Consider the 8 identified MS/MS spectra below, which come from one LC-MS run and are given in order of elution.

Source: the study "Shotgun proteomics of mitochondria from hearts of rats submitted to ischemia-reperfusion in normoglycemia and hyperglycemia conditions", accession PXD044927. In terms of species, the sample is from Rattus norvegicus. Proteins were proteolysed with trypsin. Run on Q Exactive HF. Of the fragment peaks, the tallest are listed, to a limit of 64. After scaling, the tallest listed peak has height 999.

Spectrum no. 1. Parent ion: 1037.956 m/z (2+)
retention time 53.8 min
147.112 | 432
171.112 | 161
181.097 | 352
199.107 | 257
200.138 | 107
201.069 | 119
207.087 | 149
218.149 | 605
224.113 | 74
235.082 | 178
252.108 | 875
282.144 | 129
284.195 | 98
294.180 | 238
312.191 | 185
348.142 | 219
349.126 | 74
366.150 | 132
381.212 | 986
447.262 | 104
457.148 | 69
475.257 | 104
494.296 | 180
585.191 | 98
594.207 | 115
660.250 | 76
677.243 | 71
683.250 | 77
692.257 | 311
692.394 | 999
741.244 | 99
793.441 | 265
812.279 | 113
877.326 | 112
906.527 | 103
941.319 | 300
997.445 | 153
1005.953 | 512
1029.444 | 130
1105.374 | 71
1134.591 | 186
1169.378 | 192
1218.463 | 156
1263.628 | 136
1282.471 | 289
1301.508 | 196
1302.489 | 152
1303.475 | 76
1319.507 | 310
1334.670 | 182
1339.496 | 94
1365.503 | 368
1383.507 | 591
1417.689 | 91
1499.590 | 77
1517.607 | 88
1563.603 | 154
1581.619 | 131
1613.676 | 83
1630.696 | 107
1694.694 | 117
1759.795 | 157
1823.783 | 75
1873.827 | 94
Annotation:
| m/z | ion |
|---|---|
| 147.112 | y1 +K |
| 218.149 | y2 +A |
| 381.212 | y3 +Y |
| 494.296 | y4 +I |
| 692.394 | y6 +PT |
| 793.441 | y7 +T |
| 906.527 | y8 +L |
| 1134.591 | y9 +C[Nethylmaleimide] |
| 1263.628 | y10 +E |
| 1334.670 | y11 +A |
| 1823.783 | y14 +NC[Nethylmaleimide]M[Oxidation] |
| 252.108 | b2 +HN |
| 366.150 | b3 +N |
| 594.207 | b4 +C[Nethylmaleimide] |
| 741.244 | b5 +M[Oxidation] |
| 812.279 | b6 +A |
| 941.319 | b7 +E |
| 1169.378 | b8 +C[Nethylmaleimide] |
| 585.191 | b8++ |
| 1282.471 | b9 +L |
| 1383.507 | b10 +T |
| 692.257 | b10++ |
| 1581.619 | b12 +PT |
| 1694.694 | b13 +I |
| 200.138 | y2-H2O |
| 1759.795 | y14-CH4SO |
| 235.082 | b2-NH3 |
| 348.142 | b3-H2O |
| 349.126 | b3-NH3 |
| 677.243 | b5-CH4SO |
| 877.326 | b7-CH4SO |
| 1105.374 | b8-CH4SO |
| 1218.463 | b9-CH4SO |
| 1319.507 | b10-CH4SO |
| 1365.503 | b10-H2O |
| 683.250 | b10-H2O++ |
| 1517.607 | b12-CH4SO |
| 1563.603 | b12-H2O |
| 1630.696 | b13-CH4SO |
| 224.113 | a2 |
| 1005.953 | parent-CH4SO++ |
| 1029.444 | parent-NH3++ |
| 171.112 | internal-TP-CO |
| 181.097 | internal-TP-H2O |
| 199.107 | internal-TP |
| 294.180 | internal-LTP-H2O |
| 312.191 | internal-LTP |
| 457.148 | internal-NNC[Nethylmaleimide] |
| 475.257 | internal-PTIY |
Leading candidate: HNNC[Nethylmaleimide]M[Oxidation]AEC[Nethylmaleimide]LTPTIYAK
Probability: 0.99

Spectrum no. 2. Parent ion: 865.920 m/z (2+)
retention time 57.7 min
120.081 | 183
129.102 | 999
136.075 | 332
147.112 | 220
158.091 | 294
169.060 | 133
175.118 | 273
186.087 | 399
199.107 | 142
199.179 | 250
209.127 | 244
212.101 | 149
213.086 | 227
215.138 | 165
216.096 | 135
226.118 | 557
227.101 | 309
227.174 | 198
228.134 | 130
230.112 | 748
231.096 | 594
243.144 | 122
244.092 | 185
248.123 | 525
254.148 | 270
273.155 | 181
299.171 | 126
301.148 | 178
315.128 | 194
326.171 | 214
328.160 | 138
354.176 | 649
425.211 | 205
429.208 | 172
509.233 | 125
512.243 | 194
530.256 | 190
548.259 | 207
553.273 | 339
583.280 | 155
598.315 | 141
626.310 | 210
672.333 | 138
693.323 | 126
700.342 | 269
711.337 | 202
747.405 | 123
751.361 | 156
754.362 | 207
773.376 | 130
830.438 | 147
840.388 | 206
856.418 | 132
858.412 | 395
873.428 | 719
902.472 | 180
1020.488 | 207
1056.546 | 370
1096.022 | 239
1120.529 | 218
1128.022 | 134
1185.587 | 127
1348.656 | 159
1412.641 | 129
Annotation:
| m/z | ion |
|---|---|
| 248.123 | y2 +QT |
| 548.259 | y6 |
| 873.428 | y9 +PEV |
| 1020.488 | y10 +F |
| 512.243 | b5 |
| 583.280 | b6 +A |
| 711.337 | b7 +Q |
| 858.412 | b8 +F |
| 230.112 | y2-H2O |
| 231.096 | y2-NH3 |
| 530.256 | y6-H2O |
| 693.323 | b7-H2O |
| 840.388 | b8-H2O |
| 228.134 | a3 |
| 301.148 | internal-VGSG |
| 326.171 | internal-PEV |
| 328.160 | internal-QQA |
| 354.176 | internal-PQQ |
| 425.211 | internal-PQQA |
| 553.273 | internal-PQQAQ |
| 120.081 | Imm-F |
Leading candidate: ASPQQAQFPEVGSGVQT
Probability: 0.90

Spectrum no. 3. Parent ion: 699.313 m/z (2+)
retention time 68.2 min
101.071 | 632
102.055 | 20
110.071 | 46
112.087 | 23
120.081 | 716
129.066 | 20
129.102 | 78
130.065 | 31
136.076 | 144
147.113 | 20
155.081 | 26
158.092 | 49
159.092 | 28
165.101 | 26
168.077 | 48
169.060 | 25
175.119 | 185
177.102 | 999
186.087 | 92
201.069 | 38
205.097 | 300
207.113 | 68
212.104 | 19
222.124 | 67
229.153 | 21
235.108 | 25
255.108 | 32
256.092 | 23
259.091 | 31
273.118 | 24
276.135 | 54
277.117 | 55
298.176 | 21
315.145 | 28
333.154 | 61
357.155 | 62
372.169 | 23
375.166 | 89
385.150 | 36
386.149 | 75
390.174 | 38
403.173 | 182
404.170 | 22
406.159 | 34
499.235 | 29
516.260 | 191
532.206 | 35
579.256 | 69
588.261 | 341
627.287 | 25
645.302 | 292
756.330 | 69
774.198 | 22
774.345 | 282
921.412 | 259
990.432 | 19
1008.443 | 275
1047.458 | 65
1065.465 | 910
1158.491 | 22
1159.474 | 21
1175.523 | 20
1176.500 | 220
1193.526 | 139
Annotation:
| m/z | ion |
|---|---|
| 175.119 | y1 +R |
| 403.173 | y2 +C[Nethylmaleimide] |
| 516.260 | y3 +L |
| 645.302 | y4 +E |
| 774.345 | y5 +E |
| 921.412 | y6 +F |
| 1008.443 | y7 +S |
| 1065.465 | y8 +G |
| 1193.526 | y9 +Q |
| 205.097 | b2 +GF |
| 333.154 | b3 +Q |
| 390.174 | b4 +G |
| 158.092 | y1-NH3 |
| 386.149 | y2-NH3 |
| 499.235 | y3-NH3 |
| 627.287 | y4-H2O |
| 756.330 | y5-H2O |
| 990.432 | y7-H2O |
| 1047.458 | y8-H2O |
| 1175.523 | y9-H2O |
| 1176.500 | y9-NH3 |
| 588.261 | y9-H2O++ |
| 315.145 | b3-H2O |
| 372.169 | b4-H2O |
| 177.102 | a2 |
| 186.087 | internal-QG |
| 207.113 | internal-SF-CO |
| 235.108 | internal-SF |
| 255.108 | internal-QGS-H2O |
| 259.091 | internal-EE |
| 273.118 | internal-QGS |
| 276.135 | internal-FQ |
| 277.117 | internal-FE |
| 406.159 | internal-FEE |
| 101.071 | Imm-Q |
| 102.055 | Imm-E |
| 112.087 | Imm-R-NH3 |
| 120.081 | Imm-F |
Leading candidate: GFQGSFEELC[Nethylmaleimide]R
Probability: 0.99

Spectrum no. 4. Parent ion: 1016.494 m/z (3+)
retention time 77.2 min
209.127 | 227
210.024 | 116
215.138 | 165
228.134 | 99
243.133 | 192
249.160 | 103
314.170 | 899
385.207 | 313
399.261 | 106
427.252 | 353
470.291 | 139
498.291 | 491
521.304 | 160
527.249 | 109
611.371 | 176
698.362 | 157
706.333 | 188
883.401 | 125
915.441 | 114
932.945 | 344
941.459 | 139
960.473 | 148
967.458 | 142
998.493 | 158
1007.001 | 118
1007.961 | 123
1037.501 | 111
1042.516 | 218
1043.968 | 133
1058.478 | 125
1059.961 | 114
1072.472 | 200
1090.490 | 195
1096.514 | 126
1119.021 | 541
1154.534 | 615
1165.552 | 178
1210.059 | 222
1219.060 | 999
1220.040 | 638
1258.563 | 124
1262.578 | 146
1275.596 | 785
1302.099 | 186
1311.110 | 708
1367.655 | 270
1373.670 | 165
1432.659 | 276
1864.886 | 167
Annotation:
| m/z | ion |
|---|---|
| 521.304 | y4 |
| 1165.552 | y9 |
| 883.401 | y14++ |
| 1864.886 | y15 +V |
| 932.945 | y15++ |
| 1090.490 | y18++ +AED |
| 1119.021 | y19++ +G |
| 1154.534 | y20++ +A |
| 1219.060 | y21++ +E |
| 1275.596 | y22++ +I |
| 1311.110 | y23++ +A |
| 1367.655 | y24++ +L |
| 314.170 | b3 +ALE |
| 427.252 | b4 +L |
| 498.291 | b5 +A |
| 611.371 | b6 +I |
| 1262.578 | y10-H2O |
| 1210.059 | y21-H2O++ |
| 1302.099 | y23-H2O++ |
| 399.261 | a4 |
| 215.138 | internal-LE-CO |
| 228.134 | internal-NL |
| 243.133 | internal-LE |
| 385.207 | internal-AIEA |
Leading candidate: ALELAIEAGAEDVREAEDEEEEKNLFK
Probability: 0.90

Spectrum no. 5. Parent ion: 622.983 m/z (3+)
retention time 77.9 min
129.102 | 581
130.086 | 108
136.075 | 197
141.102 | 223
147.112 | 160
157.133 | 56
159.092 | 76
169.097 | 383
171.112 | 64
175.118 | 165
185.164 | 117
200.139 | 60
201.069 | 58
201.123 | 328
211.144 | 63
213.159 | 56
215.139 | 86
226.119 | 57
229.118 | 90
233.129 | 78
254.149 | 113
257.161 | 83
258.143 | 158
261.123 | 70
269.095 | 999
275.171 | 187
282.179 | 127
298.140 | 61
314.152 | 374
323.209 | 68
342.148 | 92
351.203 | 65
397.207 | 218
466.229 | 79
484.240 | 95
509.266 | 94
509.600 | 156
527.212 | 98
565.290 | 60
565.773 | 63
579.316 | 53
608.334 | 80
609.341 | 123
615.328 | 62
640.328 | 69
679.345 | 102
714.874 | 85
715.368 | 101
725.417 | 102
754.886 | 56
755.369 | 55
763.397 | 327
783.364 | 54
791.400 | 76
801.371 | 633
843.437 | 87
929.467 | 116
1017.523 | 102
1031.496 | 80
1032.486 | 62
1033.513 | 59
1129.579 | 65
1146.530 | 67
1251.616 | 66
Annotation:
| m/z | ion |
|---|---|
| 147.112 | y1 +K |
| 275.171 | y2 +Q |
| 801.371 | y7 |
| 929.467 | y8 +K |
| 1129.579 | y10 +SL |
| 565.290 | y10++ |
| 679.345 | y12++ +LD |
| 714.874 | y13++ +A |
| 763.397 | y14++ +P |
| 509.266 | y14+++ |
| 342.148 | b2 +C[Nethylmaleimide]I |
| 129.102 | y1-H2O |
| 130.086 | y1-NH3 |
| 257.161 | y2-H2O |
| 258.143 | y2-NH3 |
| 783.364 | y7-H2O |
| 754.886 | y14-NH3++ |
| 201.069 | a1 |
| 314.152 | a2 |
| 282.179 | internal-IPA |
| 397.207 | internal-PALD |
| 484.240 | internal-PALDS |
| 527.212 | internal-PANED |
| 509.600 | y14+++ iso1 |
Leading candidate: C[Nethylmaleimide]IPALDSLKPANEDQK
Probability: 0.99

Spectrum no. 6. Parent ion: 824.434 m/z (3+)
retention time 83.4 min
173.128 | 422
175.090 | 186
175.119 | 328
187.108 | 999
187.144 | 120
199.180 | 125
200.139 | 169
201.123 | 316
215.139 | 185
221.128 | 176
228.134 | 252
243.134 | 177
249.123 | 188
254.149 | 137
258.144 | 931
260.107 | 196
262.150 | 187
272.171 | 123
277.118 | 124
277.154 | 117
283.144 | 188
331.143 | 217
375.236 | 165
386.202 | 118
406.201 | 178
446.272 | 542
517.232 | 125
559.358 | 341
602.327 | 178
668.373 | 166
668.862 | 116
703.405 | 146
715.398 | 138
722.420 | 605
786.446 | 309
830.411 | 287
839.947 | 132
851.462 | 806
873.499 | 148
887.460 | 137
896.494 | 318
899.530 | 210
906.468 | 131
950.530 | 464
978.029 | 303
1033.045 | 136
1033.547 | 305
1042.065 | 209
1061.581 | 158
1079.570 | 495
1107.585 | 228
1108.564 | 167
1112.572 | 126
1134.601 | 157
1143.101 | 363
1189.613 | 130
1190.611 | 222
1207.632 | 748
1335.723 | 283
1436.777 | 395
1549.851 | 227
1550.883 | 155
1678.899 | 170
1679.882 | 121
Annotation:
| m/z | ion |
|---|---|
| 175.119 | y1 +R |
| 262.150 | y2 +S |
| 375.236 | y3 +L |
| 446.272 | y4 +A |
| 559.358 | y5 +I |
| 722.420 | y6 +Y |
| 851.462 | y7 +E |
| 950.530 | y8 +V |
| 1079.570 | y9 +E |
| 1207.632 | y10 +Q |
| 1335.723 | y11 +K |
| 668.373 | y11++ |
| 1436.777 | y12 +T |
| 1549.851 | y13 +L |
| 1678.899 | y14 +E |
| 839.947 | y14++ |
| 896.494 | y15++ +L |
| 978.029 | y16++ +Y |
| 1042.065 | y17++ +Q |
| 1107.585 | y18++ +M |
| 1143.101 | y19++ +A |
| 187.108 | b2 +SV |
| 258.144 | b3 +A |
| 1189.613 | y10-H2O |
| 1190.611 | y10-NH3 |
| 1033.045 | y17-H2O++ |
| 1033.547 | y17-NH3++ |
| 173.128 | internal-LS-CO |
| 187.144 | internal-LT-CO |
| 201.123 | internal-LS |
| 215.139 | internal-LT |
| 243.134 | internal-LE |
| 260.107 | internal-MQ |
| 277.154 | internal-YL |
| 331.143 | internal-AMQ |
| 386.202 | internal-KQE |
Leading candidate: SVAMQYLELTKQEVEYIALSR
Probability: 0.99

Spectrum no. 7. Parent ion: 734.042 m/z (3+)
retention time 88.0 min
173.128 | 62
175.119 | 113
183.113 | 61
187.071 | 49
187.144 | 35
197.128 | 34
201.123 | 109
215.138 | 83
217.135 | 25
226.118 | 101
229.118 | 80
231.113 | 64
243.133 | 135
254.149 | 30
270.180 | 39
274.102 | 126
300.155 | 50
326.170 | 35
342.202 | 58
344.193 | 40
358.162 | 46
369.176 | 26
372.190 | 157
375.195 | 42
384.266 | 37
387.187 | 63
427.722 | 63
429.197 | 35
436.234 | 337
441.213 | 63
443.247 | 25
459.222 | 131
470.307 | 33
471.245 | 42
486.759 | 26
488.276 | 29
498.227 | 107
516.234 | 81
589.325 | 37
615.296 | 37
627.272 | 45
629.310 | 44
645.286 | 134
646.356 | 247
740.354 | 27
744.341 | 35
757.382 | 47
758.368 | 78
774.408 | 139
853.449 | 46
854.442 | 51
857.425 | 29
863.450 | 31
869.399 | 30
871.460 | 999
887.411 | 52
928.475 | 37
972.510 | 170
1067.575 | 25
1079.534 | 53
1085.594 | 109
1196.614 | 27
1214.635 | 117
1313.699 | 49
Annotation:
| m/z | ion |
|---|---|
| 175.119 | y1 +R |
| 375.195 | y3 +AE |
| 488.276 | y4 +L |
| 589.325 | y5 +T |
| 646.356 | y6 +G |
| 774.408 | y7 +Q |
| 871.460 | y8 +P |
| 436.234 | y8++ |
| 972.510 | y9 +T |
| 486.759 | y9++ |
| 1085.594 | y10 +L |
| 1214.635 | y11 +E |
| 1313.699 | y12 +V |
| 372.190 | b3 +[Gln->pyro-Glu]-QFL |
| 459.222 | b4 +S |
| 645.286 | b6 +GE |
| 758.368 | b7 +L |
| 887.411 | b8 +E |
| 757.382 | y7-NH3 |
| 853.449 | y8-H2O |
| 854.442 | y8-NH3 |
| 427.722 | y8-NH3++ |
| 1067.575 | y10-H2O |
| 1196.614 | y11-H2O |
| 441.213 | b4-H2O |
| 498.227 | b5-H2O |
| 627.272 | b6-H2O |
| 740.354 | b7-H2O |
| 869.399 | b8-H2O |
| 231.113 | a2 |
| 344.193 | a3 |
| 173.128 | internal-LS-CO |
| 183.113 | internal-LS-H2O |
| 187.071 | internal-GE |
| 187.144 | internal-LT-CO |
| 197.128 | internal-LT-H2O |
| 201.123 | internal-LS |
| 215.138 | internal-LT |
| 226.118 | internal-PQ |
| 229.118 | internal-EV |
| 243.133 | internal-EL |
| 274.102 | internal-SGE |
| 300.155 | internal-GEL |
| 342.202 | internal-LEV |
| 358.162 | internal-EVE |
| 387.187 | internal-LSGE |
| 429.197 | internal-GELE |
| 443.247 | internal-VELT |
| 471.245 | internal-ELEV |
Leading candidate: [Gln->pyro-Glu]-QFLSGELEVELTPQGTLAER
Probability: 0.99

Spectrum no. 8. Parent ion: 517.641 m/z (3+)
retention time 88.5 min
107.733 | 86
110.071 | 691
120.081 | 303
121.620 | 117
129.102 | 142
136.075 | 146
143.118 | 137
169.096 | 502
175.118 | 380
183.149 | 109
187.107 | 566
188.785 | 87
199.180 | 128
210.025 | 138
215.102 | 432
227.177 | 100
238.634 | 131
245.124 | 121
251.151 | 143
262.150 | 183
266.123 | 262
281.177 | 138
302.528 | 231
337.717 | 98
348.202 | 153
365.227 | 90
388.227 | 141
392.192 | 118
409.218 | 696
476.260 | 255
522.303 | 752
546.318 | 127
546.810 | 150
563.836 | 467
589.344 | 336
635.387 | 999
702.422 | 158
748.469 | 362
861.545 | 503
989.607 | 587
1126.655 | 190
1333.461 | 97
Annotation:
| m/z | ion |
|---|---|
| 175.118 | y1 +R |
| 262.150 | y2 +S |
| 409.218 | y3 +F |
| 522.303 | y4 +L |
| 635.387 | y5 +L |
| 748.469 | y6 +I |
| 861.545 | y7 +L |
| 989.607 | y8 +Q |
| 1126.655 | y9 +H |
| 563.836 | y9++ |
| 215.102 | b2 +VD |
| 245.124 | y2-NH3 |
| 392.192 | y3-NH3 |
| 187.107 | a2 |
| 199.180 | internal-LI-CO |
| 227.177 | internal-LI |
| 251.151 | internal-LH |
| 266.123 | internal-HQ |
| 348.202 | internal-PLH |
| 476.260 | internal-PLHQ |
| 589.344 | internal-PLHQL |
| 110.071 | Imm-H |
| 120.081 | Imm-F |
Leading candidate: VDPLHQLILLFSR
Probability: 0.99